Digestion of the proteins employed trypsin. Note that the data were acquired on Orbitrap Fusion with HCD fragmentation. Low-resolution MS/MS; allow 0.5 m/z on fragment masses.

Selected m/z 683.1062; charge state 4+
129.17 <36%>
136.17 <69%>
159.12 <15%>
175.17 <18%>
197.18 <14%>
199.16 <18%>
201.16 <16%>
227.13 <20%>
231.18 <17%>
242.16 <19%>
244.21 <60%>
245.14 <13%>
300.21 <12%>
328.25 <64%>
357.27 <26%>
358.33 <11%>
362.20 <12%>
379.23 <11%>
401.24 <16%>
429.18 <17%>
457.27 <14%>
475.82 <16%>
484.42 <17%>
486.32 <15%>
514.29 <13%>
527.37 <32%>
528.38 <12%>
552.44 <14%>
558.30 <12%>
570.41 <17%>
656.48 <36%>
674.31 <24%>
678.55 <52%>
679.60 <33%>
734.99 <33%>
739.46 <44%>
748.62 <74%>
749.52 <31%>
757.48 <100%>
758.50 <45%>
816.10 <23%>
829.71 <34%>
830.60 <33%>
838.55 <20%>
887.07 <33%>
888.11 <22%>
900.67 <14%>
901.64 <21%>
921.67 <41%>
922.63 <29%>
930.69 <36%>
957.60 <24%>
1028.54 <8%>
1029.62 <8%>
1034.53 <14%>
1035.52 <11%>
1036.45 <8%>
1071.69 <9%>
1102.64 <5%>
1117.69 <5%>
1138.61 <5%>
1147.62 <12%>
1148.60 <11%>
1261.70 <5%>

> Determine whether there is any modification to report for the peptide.
Nope.

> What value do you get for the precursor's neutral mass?
First m/z − 1.00728, then × 4: 2728.396 Da.

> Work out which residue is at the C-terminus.
K, lysine.

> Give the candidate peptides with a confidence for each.
IQFHNVKPECLDAYNSLTEAVLPK, very strong

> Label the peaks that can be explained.
mz,ion
757.48,y7+
748.62,b13++
136.17,imm Y
244.21,y2+
678.55,prec-H2O++++
758.50,y7+ iso1
739.46,b6+
921.67,b16-H2O++
930.69,b16++
656.48,y6+
129.17,y1-H2O+
829.71,b22+++ or b14++
887.07,b15++
527.37,y5+
357.27,y3+
957.60,y9+
227.13,y2-NH3+
242.16,b2+
475.82,b12+++
528.38,y5+ iso1
379.23,y7++
1071.69,y10+
1028.54,b18-H2O++
1102.64,y20++

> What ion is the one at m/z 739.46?
Peak at m/z 739.46, assigned b6+: the first 6 residues (IQFHNV), charge 1+.

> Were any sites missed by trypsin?
No site was missed.